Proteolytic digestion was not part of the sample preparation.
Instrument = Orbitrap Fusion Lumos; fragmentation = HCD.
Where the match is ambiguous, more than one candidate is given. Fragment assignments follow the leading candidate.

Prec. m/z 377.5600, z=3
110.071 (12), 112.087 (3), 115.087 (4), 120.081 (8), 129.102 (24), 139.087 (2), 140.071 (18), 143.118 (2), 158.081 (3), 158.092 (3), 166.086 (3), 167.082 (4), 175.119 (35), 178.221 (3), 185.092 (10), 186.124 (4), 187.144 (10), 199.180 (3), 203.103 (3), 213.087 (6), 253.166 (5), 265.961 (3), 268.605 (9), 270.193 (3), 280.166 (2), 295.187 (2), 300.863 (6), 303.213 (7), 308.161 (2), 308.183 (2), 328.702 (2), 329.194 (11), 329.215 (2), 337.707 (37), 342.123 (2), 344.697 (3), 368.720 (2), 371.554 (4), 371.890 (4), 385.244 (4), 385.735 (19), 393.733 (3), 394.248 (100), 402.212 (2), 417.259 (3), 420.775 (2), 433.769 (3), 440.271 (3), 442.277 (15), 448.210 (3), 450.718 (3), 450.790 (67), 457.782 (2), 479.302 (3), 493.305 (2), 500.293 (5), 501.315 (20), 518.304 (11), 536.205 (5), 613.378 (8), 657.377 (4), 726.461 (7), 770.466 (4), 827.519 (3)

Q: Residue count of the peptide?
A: Peptide length = 9 residues.

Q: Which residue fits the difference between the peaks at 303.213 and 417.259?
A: Delta = 114.046; match: asparagine (N) (residue mass 114.043).

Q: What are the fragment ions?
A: 175.119 y1; 303.213 y2; 417.259 y3; 518.304 y4; 337.707 y5²⁺; 394.248 y6²⁺; 450.790 y7²⁺; 300.863 y7³⁺; 501.315 y8²⁺; 158.092 y1-NH3; 500.293 y4-H2O; 657.377 y5-NH3; 328.702 y5-H2O²⁺; 329.194 y5-NH3²⁺; 770.466 y6-NH3; 385.244 y6-H2O²⁺; 385.735 y6-NH3²⁺; 442.277 y7-NH3²⁺; 213.087 b2-H2O; 203.103 a2; 371.554 precursor-H2O³⁺; 270.193 LR internal; 112.087 Imm-R-NH3; 371.890 precursor-H2O³⁺+i

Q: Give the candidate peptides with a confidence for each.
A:
#1 ETILRTNKR	near certain, 99%